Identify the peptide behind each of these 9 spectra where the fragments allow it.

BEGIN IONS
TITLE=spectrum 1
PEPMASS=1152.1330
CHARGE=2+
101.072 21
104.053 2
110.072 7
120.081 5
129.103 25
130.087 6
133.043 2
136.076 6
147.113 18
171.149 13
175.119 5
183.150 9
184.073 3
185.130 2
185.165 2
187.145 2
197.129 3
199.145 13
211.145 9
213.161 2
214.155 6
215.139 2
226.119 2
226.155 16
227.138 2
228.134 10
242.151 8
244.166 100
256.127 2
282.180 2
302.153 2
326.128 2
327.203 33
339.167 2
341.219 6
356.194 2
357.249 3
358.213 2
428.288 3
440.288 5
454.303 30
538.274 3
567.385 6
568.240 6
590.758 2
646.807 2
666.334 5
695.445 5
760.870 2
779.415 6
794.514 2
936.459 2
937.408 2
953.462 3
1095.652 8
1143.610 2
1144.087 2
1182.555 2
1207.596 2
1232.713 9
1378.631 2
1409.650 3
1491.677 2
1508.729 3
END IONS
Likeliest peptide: VVQLNNDSTVHGMLVQLPLPK selected as M+1
Probability correct: 99%
Other possibilities: none
Peak labels: y1 at 147.113, y2 at 244.166, y3 at 357.249, y4 at 454.303, y5 at 567.385, y6 at 695.445, y7 at 794.514, y10 at 1095.652, y11 at 1232.713, b2 at 199.145, b3 at 327.203, b4 at 440.288, b11 at 1207.596, y1-H2O at 129.103, y1-NH3 at 130.087, y2-H2O at 226.155, y2-NH3 at 227.138, b9-H2O at 953.462, b13-NH3 at 1378.631, a2 at 171.149, internal LP-CO at 183.150, internal LV-CO at 185.165, internal LP at 211.145, internal LV at 213.161, internal QL-CO at 214.155, internal VQ at 228.134, internal QL at 242.151, internal GML at 302.153, internal HGM at 326.128, internal VQL at 341.219, internal QLN at 356.194, Q immonium at 101.072, M immonium at 104.053, H immonium at 110.072

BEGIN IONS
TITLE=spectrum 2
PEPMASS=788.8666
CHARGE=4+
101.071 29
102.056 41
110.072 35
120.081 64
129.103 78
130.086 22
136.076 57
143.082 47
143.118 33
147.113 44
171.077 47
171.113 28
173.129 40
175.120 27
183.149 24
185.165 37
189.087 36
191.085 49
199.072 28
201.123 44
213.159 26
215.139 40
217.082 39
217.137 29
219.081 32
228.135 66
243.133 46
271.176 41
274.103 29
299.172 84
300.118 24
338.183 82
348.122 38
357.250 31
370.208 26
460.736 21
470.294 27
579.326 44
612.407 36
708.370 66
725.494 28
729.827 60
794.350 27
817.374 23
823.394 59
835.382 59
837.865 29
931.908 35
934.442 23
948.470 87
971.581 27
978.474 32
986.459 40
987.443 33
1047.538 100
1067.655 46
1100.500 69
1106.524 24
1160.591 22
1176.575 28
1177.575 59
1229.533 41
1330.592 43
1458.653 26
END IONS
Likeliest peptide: LSDDFKEIVIESTSEGATENYDEFREK selected as M+1
Probability correct: 99%
Other possibilities: none
Peak labels: y1 at 147.113, y4 at 579.326, y5 at 708.370, y6 at 823.394, y7 at 986.459, y8 at 1100.500, y9 at 1229.533, y10 at 1330.592, y12 at 1458.653, y12^2 at 729.827, y13^2 at 794.350, y14^2 at 837.865, y16^2 at 931.908, b2 at 201.123, b7 at 835.382, b8 at 948.470, b9 at 1047.538, y1-H2O at 129.103, y1-NH3 at 130.086, b7-H2O at 817.374, a2 at 173.129, internal ST-H2O at 171.077, internal IV-CO at 185.165, internal ST at 189.087, internal ES-H2O at 199.072, internal IV at 213.159, internal EI-CO at 215.139, internal ES at 217.082, internal EI at 243.133, internal SEG at 274.103, internal KEIV at 470.294, E immonium at 102.056, F immonium at 120.081, Y immonium at 136.076

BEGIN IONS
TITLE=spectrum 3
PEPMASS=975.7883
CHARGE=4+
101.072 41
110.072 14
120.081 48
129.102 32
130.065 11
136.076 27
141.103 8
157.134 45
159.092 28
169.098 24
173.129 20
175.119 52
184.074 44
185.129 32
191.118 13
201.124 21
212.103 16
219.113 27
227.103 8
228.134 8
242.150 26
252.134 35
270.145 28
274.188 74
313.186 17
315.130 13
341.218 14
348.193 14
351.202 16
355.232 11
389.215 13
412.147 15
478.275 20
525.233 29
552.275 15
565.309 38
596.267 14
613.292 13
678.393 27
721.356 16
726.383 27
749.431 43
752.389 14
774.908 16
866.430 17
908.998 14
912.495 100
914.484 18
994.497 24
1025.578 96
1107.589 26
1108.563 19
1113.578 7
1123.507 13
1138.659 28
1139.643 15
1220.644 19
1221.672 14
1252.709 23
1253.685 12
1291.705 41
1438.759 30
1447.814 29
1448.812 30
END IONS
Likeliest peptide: no reliable match

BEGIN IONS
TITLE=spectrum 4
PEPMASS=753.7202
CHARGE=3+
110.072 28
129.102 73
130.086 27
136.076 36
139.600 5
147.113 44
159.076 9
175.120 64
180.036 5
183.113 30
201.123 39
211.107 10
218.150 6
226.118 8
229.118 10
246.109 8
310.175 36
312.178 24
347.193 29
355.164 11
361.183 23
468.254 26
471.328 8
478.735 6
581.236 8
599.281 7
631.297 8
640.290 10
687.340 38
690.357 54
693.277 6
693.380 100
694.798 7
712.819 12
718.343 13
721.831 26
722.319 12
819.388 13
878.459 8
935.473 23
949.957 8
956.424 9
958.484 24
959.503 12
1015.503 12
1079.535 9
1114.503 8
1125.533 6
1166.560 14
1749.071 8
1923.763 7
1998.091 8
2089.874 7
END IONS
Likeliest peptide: EVNPNRPATISGSGGQPQGVHR selected as M+1
Probability correct: 90%
Other possibilities: none
Peak labels: y1 at 175.120, y2 at 312.178, y6 at 693.380, y6^2 at 347.193, y9 at 935.473, y11 at 1079.535, y12 at 1166.560, y19^2 at 958.484, y20^2 at 1015.503, b2 at 229.118, b8 at 878.459, b2-H2O at 211.107, a2 at 201.123, H immonium at 110.072

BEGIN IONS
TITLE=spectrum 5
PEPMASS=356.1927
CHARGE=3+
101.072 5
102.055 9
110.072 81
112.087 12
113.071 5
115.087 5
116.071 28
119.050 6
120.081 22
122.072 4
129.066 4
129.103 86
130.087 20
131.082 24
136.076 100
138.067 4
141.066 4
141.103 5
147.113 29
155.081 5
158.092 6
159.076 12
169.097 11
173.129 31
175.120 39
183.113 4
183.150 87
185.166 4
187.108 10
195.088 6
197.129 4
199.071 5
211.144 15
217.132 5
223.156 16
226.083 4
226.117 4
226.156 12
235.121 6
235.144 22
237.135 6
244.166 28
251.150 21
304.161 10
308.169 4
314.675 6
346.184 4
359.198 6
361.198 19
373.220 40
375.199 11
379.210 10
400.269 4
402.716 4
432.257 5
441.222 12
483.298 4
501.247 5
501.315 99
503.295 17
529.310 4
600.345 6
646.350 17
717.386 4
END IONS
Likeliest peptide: YVSAE(+14.02)AERK
Probability correct: 40%
Other possibilities: none
Peak labels: y1 at 147.113, y3 at 432.257, y4 at 503.295, y5 at 646.350, y6 at 717.386, y6^2 at 359.198, y7^2 at 402.716, y1-H2O at 129.103, y1-NH3 at 130.087, y5-H2O^2 at 314.675, a2 at 235.144, E immonium at 102.055, R-NH3 immonium at 112.087, Y immonium at 136.076

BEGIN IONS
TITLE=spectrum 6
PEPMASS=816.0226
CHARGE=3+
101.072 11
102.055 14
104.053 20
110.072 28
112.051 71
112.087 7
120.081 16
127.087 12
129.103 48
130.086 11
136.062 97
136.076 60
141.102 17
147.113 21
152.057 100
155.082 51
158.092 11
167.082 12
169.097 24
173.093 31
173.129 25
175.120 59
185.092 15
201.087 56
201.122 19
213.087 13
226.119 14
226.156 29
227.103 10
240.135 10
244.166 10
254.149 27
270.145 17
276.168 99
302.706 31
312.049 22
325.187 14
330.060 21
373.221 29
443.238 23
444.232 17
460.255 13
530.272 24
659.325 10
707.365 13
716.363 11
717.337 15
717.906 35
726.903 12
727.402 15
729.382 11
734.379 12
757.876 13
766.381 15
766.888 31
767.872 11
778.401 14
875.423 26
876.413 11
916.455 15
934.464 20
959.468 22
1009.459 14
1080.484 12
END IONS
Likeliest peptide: KASTTIS(+79.97)GGMPGVAYS(+79.97)DTTSPTR selected as M+1
Probability correct: 10%
Other possibilities: KASTT(+79.97)ISGGMPGVAYS(+79.97)DTTSPTR selected as M+1 - 10%; KAS(+79.97)TTISGGMPGVAYS(+79.97)DTTSPTR selected as M+1 - 10%; KAST(+79.97)TISGGMPGVAYS(+79.97)DTTSPTR selected as M+1 - 10%
Positional isomers that this scan does not fully resolve.
Peak labels, taking the likeliest candidate: y1 at 175.120, y2 at 276.168, y3 at 373.221, y4 at 460.255, y1-NH3 at 158.092, y9-H3PO4 at 1009.459, y10-H3PO4 at 1080.484, b3-NH3 at 270.145, b10-H3PO4 at 916.455, internal PGV at 254.149, internal PGVA at 325.187, M immonium at 104.053, R-NH3 immonium at 112.087, Y immonium at 136.076

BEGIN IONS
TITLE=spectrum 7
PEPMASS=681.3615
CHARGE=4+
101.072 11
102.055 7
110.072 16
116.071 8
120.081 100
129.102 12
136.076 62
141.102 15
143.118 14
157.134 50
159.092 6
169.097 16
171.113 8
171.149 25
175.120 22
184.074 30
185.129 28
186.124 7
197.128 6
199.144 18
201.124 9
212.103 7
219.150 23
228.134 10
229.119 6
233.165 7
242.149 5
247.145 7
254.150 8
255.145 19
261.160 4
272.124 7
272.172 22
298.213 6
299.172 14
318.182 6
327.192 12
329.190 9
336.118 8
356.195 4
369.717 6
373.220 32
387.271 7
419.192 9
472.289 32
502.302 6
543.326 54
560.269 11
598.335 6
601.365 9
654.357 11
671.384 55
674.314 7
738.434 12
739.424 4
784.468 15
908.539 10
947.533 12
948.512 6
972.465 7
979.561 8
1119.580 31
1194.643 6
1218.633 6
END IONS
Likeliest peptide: AINPSFLDGGLTGIFVGDYLQAVTPR selected as M+1
Probability correct: 99%
Other possibilities: none
Peak labels: y1 at 175.120, y2 at 272.172, y3 at 373.220, y4 at 472.289, y5 at 543.326, y6 at 671.384, y7 at 784.468, y8 at 947.533, y10 at 1119.580, b2 at 185.129, b3 at 299.172, y2-NH3 at 255.145, y3-NH3 at 356.195, y4-NH3^2 at 228.134, y6-NH3 at 654.357, y6-H2O^2 at 327.192, a2 at 157.134, internal GL-CO at 143.118, internal GL at 171.113, internal VT at 201.124, internal NP at 212.103, internal FV-CO at 219.150, internal LD at 229.119, internal FL-CO at 233.165, internal LQ at 242.149, internal FV at 247.145, internal FL at 261.160, internal VGD at 272.124, internal GIF at 318.182, internal GDY at 336.118, internal FVGD at 419.192, internal PSFLD at 560.269, Q immonium at 101.072, F immonium at 120.081, Y immonium at 136.076

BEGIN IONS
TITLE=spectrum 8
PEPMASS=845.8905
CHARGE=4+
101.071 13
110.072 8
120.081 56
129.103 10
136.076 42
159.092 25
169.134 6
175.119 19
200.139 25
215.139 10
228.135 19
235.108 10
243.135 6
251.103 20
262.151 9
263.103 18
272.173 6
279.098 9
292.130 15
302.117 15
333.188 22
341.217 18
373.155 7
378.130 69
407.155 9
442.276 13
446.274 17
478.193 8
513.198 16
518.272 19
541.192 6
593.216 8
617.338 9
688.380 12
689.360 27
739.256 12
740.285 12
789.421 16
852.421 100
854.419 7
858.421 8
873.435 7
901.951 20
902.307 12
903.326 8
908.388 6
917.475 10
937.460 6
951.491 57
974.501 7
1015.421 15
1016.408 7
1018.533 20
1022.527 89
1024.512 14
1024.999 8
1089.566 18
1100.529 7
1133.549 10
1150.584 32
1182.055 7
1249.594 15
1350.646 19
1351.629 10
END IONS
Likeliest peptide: HNDDEQYIWESSAGGTFTIRPDTEGEPLGR selected as M+3
Probability correct: 90%
Other possibilities: none
Peak labels: y1 at 175.119, y4 at 442.276, y8 at 858.421, y16^2 at 873.435, y17^2 at 901.951, y18^2 at 937.460, y20^2 at 1024.512, y22^2 at 1182.055, b6 at 739.256, b7 at 902.307, b8 at 1015.421, Q immonium at 101.071, H immonium at 110.072, F immonium at 120.081, Y immonium at 136.076, W immonium at 159.092

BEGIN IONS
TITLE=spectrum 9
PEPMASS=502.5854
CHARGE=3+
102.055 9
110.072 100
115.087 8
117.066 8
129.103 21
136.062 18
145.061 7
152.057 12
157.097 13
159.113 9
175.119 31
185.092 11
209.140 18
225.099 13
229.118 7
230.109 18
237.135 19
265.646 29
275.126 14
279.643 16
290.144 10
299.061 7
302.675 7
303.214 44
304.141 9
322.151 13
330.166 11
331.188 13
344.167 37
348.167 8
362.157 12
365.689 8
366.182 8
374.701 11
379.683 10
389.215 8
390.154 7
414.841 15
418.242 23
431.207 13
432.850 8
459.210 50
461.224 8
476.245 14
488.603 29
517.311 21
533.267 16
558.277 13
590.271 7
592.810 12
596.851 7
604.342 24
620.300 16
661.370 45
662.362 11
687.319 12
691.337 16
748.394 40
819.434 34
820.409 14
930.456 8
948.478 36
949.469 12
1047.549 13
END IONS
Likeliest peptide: PSHHVEASGSVDRK
Probability correct: 99%
Other possibilities: none
Peak labels: y2 at 303.214, y3 at 418.242, y4 at 517.311, y5 at 604.342, y5^2 at 302.675, y6 at 661.370, y6^2 at 331.188, y7 at 748.394, y7^2 at 374.701, y8 at 819.434, y9 at 948.478, y10 at 1047.549, y11^2 at 592.810, b2 at 185.092, b3 at 322.151, b4 at 459.210, b4^2 at 230.109, b5 at 558.277, b5^2 at 279.643, b6 at 687.319, b6^2 at 344.167, b7^2 at 379.683, y1-H2O at 129.103, y9-H2O at 930.456, b3-H2O at 304.141, a2 at 157.097, internal SG-CO at 117.066, internal SG at 145.061, internal HV-CO at 209.140, internal SH at 225.099, internal VE at 229.118, internal HV at 237.135, internal HH at 275.126, internal SHH at 362.157, internal SHHV at 461.224, E immonium at 102.055, H immonium at 110.072

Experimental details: Source organism: Neurospora crassa. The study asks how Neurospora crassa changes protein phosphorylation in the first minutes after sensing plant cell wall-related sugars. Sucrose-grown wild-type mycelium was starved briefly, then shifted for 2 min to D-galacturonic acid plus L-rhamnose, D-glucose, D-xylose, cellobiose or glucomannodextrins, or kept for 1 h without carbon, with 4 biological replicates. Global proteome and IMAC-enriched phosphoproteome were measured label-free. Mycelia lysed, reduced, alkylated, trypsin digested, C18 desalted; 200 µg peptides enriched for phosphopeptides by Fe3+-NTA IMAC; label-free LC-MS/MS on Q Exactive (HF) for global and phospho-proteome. The digest was prepared with trypsin.